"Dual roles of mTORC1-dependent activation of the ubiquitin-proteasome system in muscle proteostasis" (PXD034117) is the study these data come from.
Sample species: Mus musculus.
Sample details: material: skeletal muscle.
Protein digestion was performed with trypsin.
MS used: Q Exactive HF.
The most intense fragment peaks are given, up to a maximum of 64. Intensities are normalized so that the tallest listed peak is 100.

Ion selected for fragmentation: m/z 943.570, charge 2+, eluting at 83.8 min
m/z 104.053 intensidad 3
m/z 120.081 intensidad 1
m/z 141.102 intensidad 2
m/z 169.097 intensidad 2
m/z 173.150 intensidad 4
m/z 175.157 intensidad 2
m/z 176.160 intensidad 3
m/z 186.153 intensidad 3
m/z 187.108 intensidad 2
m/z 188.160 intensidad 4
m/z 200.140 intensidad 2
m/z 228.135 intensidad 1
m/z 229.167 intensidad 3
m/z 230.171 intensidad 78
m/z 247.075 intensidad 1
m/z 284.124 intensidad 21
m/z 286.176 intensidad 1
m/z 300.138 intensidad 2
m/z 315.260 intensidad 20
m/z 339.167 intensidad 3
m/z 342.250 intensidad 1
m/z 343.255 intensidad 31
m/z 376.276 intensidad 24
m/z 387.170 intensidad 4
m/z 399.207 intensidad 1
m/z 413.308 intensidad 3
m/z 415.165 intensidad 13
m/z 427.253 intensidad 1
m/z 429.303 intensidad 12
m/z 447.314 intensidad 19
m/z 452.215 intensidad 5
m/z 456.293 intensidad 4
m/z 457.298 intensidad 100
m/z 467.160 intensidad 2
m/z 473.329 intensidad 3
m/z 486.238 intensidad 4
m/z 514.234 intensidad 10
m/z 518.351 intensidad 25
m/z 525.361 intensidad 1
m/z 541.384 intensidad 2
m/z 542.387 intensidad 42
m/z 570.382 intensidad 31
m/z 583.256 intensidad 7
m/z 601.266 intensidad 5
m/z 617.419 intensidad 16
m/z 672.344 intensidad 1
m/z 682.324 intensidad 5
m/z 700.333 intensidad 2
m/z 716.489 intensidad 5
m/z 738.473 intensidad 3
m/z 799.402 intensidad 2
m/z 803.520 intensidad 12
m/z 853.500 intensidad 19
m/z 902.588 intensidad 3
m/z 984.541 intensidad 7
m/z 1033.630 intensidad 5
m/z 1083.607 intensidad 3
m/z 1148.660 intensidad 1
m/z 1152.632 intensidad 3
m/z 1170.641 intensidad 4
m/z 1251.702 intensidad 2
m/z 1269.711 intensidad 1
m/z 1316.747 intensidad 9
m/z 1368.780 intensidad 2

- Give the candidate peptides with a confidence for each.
  (tmt)-INIPADMVSVVAAK(tmt)
Assignment confidence: 99%

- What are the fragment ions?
  m/z 376.276: y1
m/z 447.314: y2
m/z 518.351: y3
m/z 617.419: y4
m/z 716.489: y5
m/z 803.520: y6
m/z 902.588: y7
m/z 1033.630: y8
m/z 1148.660: y9
m/z 1316.747: y11
m/z 343.255: b1
m/z 457.298: b2
m/z 570.382: b3
m/z 738.473: b5
m/z 853.500: b6
m/z 984.541: b7
m/z 1083.607: b8
m/z 1170.641: b9
m/z 1269.711: b10
m/z 1368.780: b11
m/z 1152.632: b9-18
m/z 1251.702: b10-18
m/z 315.260: a1
m/z 429.303: a2
m/z 542.387: a3
m/z 141.102: internal PA-28
m/z 169.097: internal PA
m/z 187.108: internal VS
m/z 200.140: internal NI-28
m/z 228.135: internal NI
m/z 247.075: internal DM
m/z 284.124: internal PAD
m/z 286.176: internal VSV
m/z 415.165: internal PADM
m/z 514.234: internal PADMV
m/z 601.266: internal PADMVS
m/z 104.053: M immonium
m/z 230.171: cleaved tag

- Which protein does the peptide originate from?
  Nebulin (Neb, A0A571BF58), residues 5023 to 5036.

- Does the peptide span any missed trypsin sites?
  Missed sites: 0.

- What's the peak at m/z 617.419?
  m/z 617.419 is identified as y4, representing the last 4 residues (VAAK), charge 1+.

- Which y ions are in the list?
  y1, y2, y3, y4, y5, y6, y7, y8, y9 and y11.